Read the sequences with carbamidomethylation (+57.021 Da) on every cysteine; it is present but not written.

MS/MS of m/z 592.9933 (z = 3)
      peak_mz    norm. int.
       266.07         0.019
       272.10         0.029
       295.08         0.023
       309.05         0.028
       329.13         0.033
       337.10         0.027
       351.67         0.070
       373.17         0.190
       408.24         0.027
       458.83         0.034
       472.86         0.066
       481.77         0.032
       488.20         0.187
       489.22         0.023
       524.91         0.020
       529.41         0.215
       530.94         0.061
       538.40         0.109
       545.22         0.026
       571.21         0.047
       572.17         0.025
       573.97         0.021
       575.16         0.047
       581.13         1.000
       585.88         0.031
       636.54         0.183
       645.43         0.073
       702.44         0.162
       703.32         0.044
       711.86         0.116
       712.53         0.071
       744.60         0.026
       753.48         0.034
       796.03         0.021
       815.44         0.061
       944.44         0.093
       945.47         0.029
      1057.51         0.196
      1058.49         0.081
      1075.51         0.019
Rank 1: EGPAPLHFLLLTDTPR
Confidence: very strong, 99%
Close rivals: none
Calculated monoisotopic mass: 1775.9570 Da
Mass error: +0.6 ppm
Share of listed intensity explained: 56%
Backbone bonds with an ion: 7 of 15
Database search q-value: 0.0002
Residues the ladder does not order: E1-G2, P3-A4, P5-L9, L11-T12, P15-R16
Peak labels: 529.41 -> b10-18^2 or y9-18^2; 1057.51 -> b10-18 or y9-18; 373.17 -> y3; 488.20 -> y4; 636.54 -> b12-18^2; 702.44 -> y6; 711.86 -> y12^2; 538.40 -> y9^2 or b10^2; 944.44 -> b9-18; 645.43 -> b12^2; 472.86 -> b9-18^2; 815.44 -> y7; 571.21 -> y5-18; 703.32 -> y6+i; 753.48 -> b14^2; 481.77 -> b9^2; 585.88 -> b11-18^2; 272.10 -> y2; 945.47 -> b9-18+i; 337.10 -> b4-18; 408.24 -> y7^2; 489.22 -> y4+i; 796.03 -> y14^2; 266.07 -> b3-18

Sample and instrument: The sample: run type: standard; material: synthetic tryptic peptide pool. The instrument was Orbitrap Fusion ETD, and the fragmentation method was CID. Fragment m/z values are accurate only to about 0.5. Origin: chemical peptide synthesis.